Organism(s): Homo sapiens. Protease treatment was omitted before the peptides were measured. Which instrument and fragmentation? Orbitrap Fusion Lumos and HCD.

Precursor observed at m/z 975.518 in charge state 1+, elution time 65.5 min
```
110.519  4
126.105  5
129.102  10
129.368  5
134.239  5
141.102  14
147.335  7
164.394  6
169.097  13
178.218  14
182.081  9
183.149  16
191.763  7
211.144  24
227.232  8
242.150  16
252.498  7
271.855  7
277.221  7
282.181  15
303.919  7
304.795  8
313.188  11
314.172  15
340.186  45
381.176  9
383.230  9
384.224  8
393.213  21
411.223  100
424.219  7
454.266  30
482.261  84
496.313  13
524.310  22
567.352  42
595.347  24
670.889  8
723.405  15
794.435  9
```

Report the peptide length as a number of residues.
9 residues long.

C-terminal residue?
It is tyrosine (Y).

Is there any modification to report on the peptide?
No, there is none to report.

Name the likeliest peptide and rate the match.
APLEAIQAY [firm]

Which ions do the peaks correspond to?
y1 (182.081); y3 (381.176); b2 (169.097); b3 (282.181); b4 (411.223); b5 (482.261); b6 (595.347); b7 (723.405); b8 (794.435); b4-H2O (393.213); a2 (141.102); a4 (383.230); a5 (454.266); a6 (567.352); internal-PL-CO (183.149); internal-PL (211.144); internal-IQ (242.150); internal-AIQ (313.188); internal-LEA (314.172); internal-PLE (340.186); internal-AIQA (384.224); internal-PLEAI (524.310)